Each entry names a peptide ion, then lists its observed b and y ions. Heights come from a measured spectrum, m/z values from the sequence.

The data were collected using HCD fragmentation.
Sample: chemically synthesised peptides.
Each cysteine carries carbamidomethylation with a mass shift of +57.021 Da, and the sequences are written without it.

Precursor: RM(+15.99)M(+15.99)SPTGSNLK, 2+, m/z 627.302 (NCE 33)
147.113: 999 y1, 260.197: 666 y2, 368.659: 95 b6(2+), 374.240: 190 y3, 397.170: 95 b7(2+), 440.686: 95 b8(2+), 461.272: 95 y4, 497.708: 95 b9(2+), 518.293: 143 y5, 538.211: 238 b4
554.250: 48 b10(2+), 716.394: 285 y7, 736.312: 238 b6, 793.333: 238 b7, 803.426: 95 y8, 880.365: 380 b8, 994.408: 904 b9, 1107.492: 190 b10

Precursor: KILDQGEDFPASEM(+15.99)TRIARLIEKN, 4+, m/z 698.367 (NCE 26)
133.061: 143 y1, 242.186: 36 b2, 355.270: 107 b3, 450.227: 107 b8(2+), 470.297: 107 b4, 582.317: 856 y15(3+), 631.340: 143 y16(3+), 774.390: 71 y20(3+), 784.420: 71 b7, 788.927: 143 y13(2+)
824.446: 214 y14(2+), 850.427: 107 y22(3+), 872.972: 999 y15(2+), 886.802: 107 b23(3+), 899.447: 464 b8, 946.507: 71 y16(2+), 1004.020: 71 y17(2+), 1046.515: 214 b9

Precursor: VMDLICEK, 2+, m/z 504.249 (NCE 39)
147.113: 130 y1, 231.116: 100 b2, 276.155: 170 y2, 346.143: 130 b3, 436.186: 999 y3, 549.270: 300 y4, 662.354: 160 y5, 777.381: 310 y6, 908.422: 110 y7

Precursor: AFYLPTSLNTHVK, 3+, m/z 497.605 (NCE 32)
147.113: 130 y1, 192.124: 90 y3(2+), 219.113: 380 b2, 246.181: 70 y2, 382.176: 240 b3, 383.240: 60 y3, 399.727: 40 y7(2+), 450.251: 50 y8(2+), 484.288: 120 y4, 495.260: 40 b4
498.777: 999 y9(2+), 555.319: 80 y10(2+), 598.331: 220 y5, 711.415: 110 y6, 798.447: 420 y7, 899.495: 300 y8, 996.547: 450 y9

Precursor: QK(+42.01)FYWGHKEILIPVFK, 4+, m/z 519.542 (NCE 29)
147.113: 60 y1, 197.128: 140 y3(2+), 245.655: 410 y4(2+), 294.181: 360 y2, 299.171: 70 b2, 302.197: 20 y5(2+), 393.250: 110 y3, 446.240: 40 b3, 490.302: 999 y4, 491.594: 20 b11(3+)
603.386: 70 y5, 609.303: 20 b4, 623.804: 60 b9(2+), 680.346: 140 b10(2+), 716.471: 10 y6, 736.888: 190 b11(2+)

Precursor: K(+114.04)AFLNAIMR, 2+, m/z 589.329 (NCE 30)
175.119: 90 y1, 306.159: 80 y2, 314.182: 180 b2, 419.243: 60 y3, 461.251: 160 b3, 490.281: 70 y4, 574.335: 60 b4, 604.324: 280 y5, 688.378: 20 b5, 717.408: 370 y6
759.415: 20 b6, 864.476: 999 y7, 872.499: 20 b7, 935.513: 380 y8, 1003.539: 10 b8

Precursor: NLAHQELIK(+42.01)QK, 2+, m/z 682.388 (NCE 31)
147.113: 300 y1, 228.134: 559 b2, 275.171: 340 y2, 299.171: 460 b3, 436.230: 350 b4, 445.277: 709 y3, 533.306: 999 y8(2+), 558.361: 250 y4, 564.289: 240 b5, 568.825: 609 y9(2+)
625.367: 180 y10(2+), 671.445: 170 y5, 693.331: 300 b6, 800.488: 410 y6, 806.416: 639 b7, 919.500: 789 b8, 928.546: 559 y7, 1065.605: 599 y8, 1089.605: 400 b9, 1136.642: 330 y9
1217.664: 100 b10

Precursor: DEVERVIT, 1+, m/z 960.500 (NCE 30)
245.077: 230 b2, 344.145: 190 b3, 473.188: 140 b4, 488.319: 310 y4, 629.289: 340 b5, 716.430: 330 y6, 728.357: 220 b6, 841.441: 420 b7, 845.473: 999 y7

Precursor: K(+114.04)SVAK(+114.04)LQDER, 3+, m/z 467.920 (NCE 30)
175.119: 200 y1, 274.127: 40 y4(2+), 304.162: 300 y2, 330.177: 60 b2, 330.669: 50 y5(2+), 371.714: 70 b5(2+), 419.188: 639 y3, 428.256: 70 b6(2+), 429.246: 180 b3, 451.738: 170 y6(2+)
487.257: 90 y7(2+), 492.285: 20 b7(2+), 500.283: 180 b4, 536.791: 30 y8(2+), 547.247: 999 y4, 580.307: 50 y9(2+), 660.331: 699 y5, 742.421: 150 b5, 855.505: 40 b6, 902.469: 40 y6
973.506: 50 y7, 1159.607: 20 y9

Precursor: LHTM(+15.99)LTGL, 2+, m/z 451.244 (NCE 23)
132.102: 400 y1, 189.123: 999 y2, 250.120: 10 b4(2+), 251.150: 80 b2, 290.171: 200 y3, 306.662: 10 b5(2+), 352.198: 30 b3, 357.186: 250 b6(2+), 385.697: 140 b7(2+), 403.255: 20 y4
499.233: 170 b4, 612.317: 350 b5, 651.338: 20 y6, 713.365: 659 b6, 770.387: 539 b7, 788.397: 20 y7